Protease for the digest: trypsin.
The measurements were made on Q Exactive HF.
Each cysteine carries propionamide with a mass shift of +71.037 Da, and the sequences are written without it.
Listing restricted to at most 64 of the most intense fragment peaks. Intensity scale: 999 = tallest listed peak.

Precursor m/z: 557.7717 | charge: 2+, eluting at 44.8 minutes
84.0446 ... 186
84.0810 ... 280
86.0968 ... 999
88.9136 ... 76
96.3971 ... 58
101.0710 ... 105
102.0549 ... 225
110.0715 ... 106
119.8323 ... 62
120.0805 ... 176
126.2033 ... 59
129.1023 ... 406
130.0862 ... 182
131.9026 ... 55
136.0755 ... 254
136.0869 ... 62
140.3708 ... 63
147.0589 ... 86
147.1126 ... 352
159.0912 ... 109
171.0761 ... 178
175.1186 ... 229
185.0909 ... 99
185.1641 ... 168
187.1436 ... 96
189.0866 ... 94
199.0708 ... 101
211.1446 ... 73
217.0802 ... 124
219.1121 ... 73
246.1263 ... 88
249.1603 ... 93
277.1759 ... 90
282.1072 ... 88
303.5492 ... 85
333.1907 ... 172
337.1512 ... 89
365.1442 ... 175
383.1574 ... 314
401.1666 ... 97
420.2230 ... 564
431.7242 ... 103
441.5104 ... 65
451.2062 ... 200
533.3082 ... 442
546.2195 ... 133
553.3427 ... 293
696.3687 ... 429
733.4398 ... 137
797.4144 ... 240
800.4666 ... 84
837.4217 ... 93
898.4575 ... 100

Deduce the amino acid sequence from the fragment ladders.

Given a precursor m/z of 557.7717 and a charge of 2+, the neutral mass equals 1113.529 Da.

y ladder, starting at 19.018 for water plus a proton, read from the C-terminus:
y1 147.1126: +128.0948 = K
y2 333.1907: +186.0781 = W
y3 420.2230: +87.0323 = S
y4 533.3082: +113.0852 = L/I
y5 696.3687: +163.0605 = Y
y6 797.4144: +101.0457 = T
y7 898.4575: +101.0431 = T
Remainder from the last y ion to MH+: 216.08 = a gap (could be D + T, or E + S, in either order)

What the steps support is [216.08]TTYLSWK; they leave the rest open. Each L may be isoleucine.

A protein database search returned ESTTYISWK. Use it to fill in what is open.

- ES: calculated 216.075, observed 216.08
The whole peptide comes to 1113.534 Da, against 1113.529 measured.

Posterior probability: 0.99
Assignments:
m/z 84.0446: Imm-E-H2O
m/z 84.0810: Imm-K-NH3
m/z 86.0968: Imm-L/I
m/z 102.0549: a1
m/z 129.1023: y1-H2O
m/z 130.0862: y1-NH3
m/z 136.0755: Imm-Y
m/z 147.1126: y1
m/z 159.0912: Imm-W
m/z 189.0866: a2
m/z 199.0708: b2-H2O
m/z 217.0802: b2
m/z 333.1907: y2
m/z 401.1666: b4-H2O
m/z 420.2230: y3
m/z 533.3082: y4
m/z 696.3687: y5
m/z 797.4144: y6
m/z 898.4575: y7